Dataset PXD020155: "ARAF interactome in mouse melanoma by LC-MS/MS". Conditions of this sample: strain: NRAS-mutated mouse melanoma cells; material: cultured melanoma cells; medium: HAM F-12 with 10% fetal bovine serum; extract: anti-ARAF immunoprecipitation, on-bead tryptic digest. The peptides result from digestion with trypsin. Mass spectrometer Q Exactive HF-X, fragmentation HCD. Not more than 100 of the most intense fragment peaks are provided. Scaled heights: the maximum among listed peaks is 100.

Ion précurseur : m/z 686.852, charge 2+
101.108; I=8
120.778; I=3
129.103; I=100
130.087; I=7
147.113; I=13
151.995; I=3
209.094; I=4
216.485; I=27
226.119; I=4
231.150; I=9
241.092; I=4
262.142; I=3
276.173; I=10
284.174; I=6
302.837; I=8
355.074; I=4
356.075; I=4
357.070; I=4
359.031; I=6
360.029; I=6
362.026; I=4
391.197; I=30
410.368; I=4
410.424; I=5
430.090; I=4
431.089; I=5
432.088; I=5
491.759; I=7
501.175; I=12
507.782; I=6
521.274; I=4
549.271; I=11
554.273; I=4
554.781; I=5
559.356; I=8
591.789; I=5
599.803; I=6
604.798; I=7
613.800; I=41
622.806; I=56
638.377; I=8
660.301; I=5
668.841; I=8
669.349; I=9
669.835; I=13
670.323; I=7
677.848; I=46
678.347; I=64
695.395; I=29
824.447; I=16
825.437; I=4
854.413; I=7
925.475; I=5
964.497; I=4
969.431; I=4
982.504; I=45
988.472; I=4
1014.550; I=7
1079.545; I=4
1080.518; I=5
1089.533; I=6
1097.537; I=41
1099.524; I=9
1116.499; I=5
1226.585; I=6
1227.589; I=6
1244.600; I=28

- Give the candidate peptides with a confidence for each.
  KFDGTEGPRTHK [99%]

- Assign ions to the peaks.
  147.11: y1 +K; 284.17: y2 +H; 638.38: y5 +PRT; 695.40: y6 +G; 824.45: y7 +E; 925.48: y8 +T; 982.50: y9 +G; 491.76: y9^2; 1097.54: y10 +D; 1244.60: y11 +F; 622.81: y11^2; 276.17: b2 +KF; 391.20: b3 +D; 549.27: b5 +GT; 988.47: b9; 1089.53: b10 +T; 1226.59: b11 +H; 613.80: b11^2; 129.10: y1-18; 130.09: y1-17; 964.50: y9-18; 1080.52: y10-17; 1227.59: y11-17; 660.30: b6-18; 604.80: b11-18^2; 101.11: a1; 521.27: a5; 677.85: precursor-18^2; 678.35: precursor-17^2

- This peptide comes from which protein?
  La-related protein 1 (Larp1, Q6ZQ58), residues 342 to 353.

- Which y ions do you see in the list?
  y1, y2, y5, y6, y7, y8, y9, y10 and y11.

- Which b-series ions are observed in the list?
  b2, b3, b5, b9, b10 and b11.